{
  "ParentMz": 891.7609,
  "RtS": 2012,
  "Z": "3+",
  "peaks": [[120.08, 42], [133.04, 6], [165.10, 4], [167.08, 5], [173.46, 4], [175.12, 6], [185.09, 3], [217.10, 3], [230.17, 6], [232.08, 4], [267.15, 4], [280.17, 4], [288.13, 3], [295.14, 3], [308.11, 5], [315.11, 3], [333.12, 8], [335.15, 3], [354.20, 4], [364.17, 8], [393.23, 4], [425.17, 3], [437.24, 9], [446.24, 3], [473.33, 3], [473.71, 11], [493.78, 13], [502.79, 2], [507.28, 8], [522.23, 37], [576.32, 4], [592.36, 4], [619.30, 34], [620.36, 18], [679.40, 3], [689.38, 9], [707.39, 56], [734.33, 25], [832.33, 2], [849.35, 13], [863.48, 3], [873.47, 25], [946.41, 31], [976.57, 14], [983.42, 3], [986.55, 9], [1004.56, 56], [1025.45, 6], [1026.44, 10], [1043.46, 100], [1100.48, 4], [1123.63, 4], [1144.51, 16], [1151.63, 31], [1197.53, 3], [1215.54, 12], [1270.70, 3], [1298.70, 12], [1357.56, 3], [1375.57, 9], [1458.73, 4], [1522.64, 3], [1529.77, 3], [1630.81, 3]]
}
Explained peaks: y1 +R at 175.12, y2 +C[Carbamidomethyl] at 335.15, y5 +GNL at 619.30, y6 +D at 734.33, y7 +D at 849.35, y8 +P at 946.41, y8++ at 473.71, y9 +P at 1043.46, y9++ at 522.23, y10 +T at 1144.51, y11 +A at 1215.54, y12 +C[Carbamidomethyl] at 1375.57, y13 +F at 1522.64, b1 +[TMT6plex]-Y at 393.23, b2 +N at 507.28, b3 +L at 620.36, b4 +S at 707.39, b7 +PSI at 1004.56, b8 +F at 1151.63, b9 +F at 1298.70, b10 +C[Carbamidomethyl] at 1458.73, b11 +A at 1529.77, b12 +T at 1630.81, y7-NH3 at 832.33, y9-H2O at 1025.45, y9-NH3 at 1026.44, y11-H2O at 1197.53, y12-H2O at 1357.56, b4-H2O at 689.38, b6-H2O at 873.47, b7-H2O at 986.55, a3 at 592.36, a4 at 679.40, a7 at 976.57, a8 at 1123.63, a9 at 1270.70, int(SP-H2O) at 167.08, int(SP) at 185.09, int(C[Carbamidomethyl]A) at 232.08, int(FF-CO) at 267.15, int(FF) at 295.14, int(FC[Carbamidomethyl]) at 308.11, int(C[Carbamidomethyl]AT-H2O) at 315.11, int(C[Carbamidomethyl]AT) at 333.12, int(PPDD) at 425.17, imm F at 120.08, imm C(cam) at 133.04, intact tag at 230.17
First choice: [TMT6plex]-YNLSPSIFFC[Carbamidomethyl]ATPPDDGNLC[Carbamidomethyl]R, 99%
Molecular formula: C115[13C]4H178N29[15N]O36S2; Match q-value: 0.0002; Protein match: Sorbitol dehydrogenase (SORD, Q00796); Organism: Homo sapiens; Neutral mass: 2672.261 Da

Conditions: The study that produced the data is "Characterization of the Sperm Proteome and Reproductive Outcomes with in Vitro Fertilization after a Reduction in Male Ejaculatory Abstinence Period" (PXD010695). This sample is of Homo sapiens origin. Recorded for this sample: material: sperm from semen; clinical group: normal. Proteins were proteolysed with trypsin. Acquisition details: instrument Orbitrap Fusion, fragmentation HCD.